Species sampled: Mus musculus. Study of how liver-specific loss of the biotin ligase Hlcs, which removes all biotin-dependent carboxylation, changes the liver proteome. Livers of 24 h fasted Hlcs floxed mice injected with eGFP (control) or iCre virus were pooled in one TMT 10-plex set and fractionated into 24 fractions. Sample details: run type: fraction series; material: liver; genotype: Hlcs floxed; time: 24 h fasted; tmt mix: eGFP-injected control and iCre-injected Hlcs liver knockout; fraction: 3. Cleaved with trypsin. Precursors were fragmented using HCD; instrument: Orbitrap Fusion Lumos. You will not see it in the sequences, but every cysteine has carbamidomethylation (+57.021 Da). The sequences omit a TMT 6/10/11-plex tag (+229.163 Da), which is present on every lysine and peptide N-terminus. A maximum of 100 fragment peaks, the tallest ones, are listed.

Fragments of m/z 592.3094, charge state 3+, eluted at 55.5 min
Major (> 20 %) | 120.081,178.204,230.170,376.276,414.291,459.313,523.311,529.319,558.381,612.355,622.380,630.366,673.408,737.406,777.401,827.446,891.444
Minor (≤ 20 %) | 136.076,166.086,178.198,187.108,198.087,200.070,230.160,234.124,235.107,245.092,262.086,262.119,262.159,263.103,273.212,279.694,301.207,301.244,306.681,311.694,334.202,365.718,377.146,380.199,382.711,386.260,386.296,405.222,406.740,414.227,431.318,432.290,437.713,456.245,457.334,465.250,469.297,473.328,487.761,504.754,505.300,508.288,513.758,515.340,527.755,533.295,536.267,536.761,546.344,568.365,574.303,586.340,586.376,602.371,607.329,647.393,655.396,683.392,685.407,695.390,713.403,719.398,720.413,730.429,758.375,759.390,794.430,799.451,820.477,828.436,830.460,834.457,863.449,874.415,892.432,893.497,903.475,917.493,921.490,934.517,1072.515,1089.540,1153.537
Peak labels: 120.081 is immonium F; 230.160 is y2-CH4SO++; 230.170 is cleaved tag; 234.124 is internal NF-CO; 235.107 is internal FD-CO; 262.086 is internal M(ox)N; 262.119 is internal NF; 262.159 is y2++; 263.103 is internal FD; 273.212 is a1; 279.694 is y3-CH4SO++; 301.207 is b1; 311.694 is y3++; 376.276 is y1; 377.146 is internal NFD; 386.296 is a2; 414.291 is b2; 459.313 is y2-CH4SO; 505.300 is y2-H2O; 523.311 is y2; 529.319 is b3; 558.381 is y3-CH4SO; 602.371 is a4; 612.355 is b4-H2O; 622.380 is y3; 630.366 is b4; 673.408 is y4-CH4SO; 713.403 is b5-CH4SO; 719.398 is y4-H2O; 737.406 is y4; 759.390 is b5-H2O; 777.401 is b5; 820.477 is y5-CH4SO; 827.446 is b6-CH4SO; 863.449 is a6; 874.415 is b6-NH3; 891.444 is b6; 934.517 is y6-CH4SO; 1089.540 is b8-CH4SO; 1153.537 is b8
Top hit: ALDTM(ox)NFDVM(ox)K
Match confidence: 0.99
Formula: C71[13C]8H129N15[15N]2O24S2; Precursor error: +0.9 ppm; Explained intensity: 73%; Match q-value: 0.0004; Protein match: Polyadenylate-binding protein (Pabpc4, Q6PHQ9); Organism: Mus musculus; Measured neutral mass: 1773.906 Da; Stretches of unproven order: none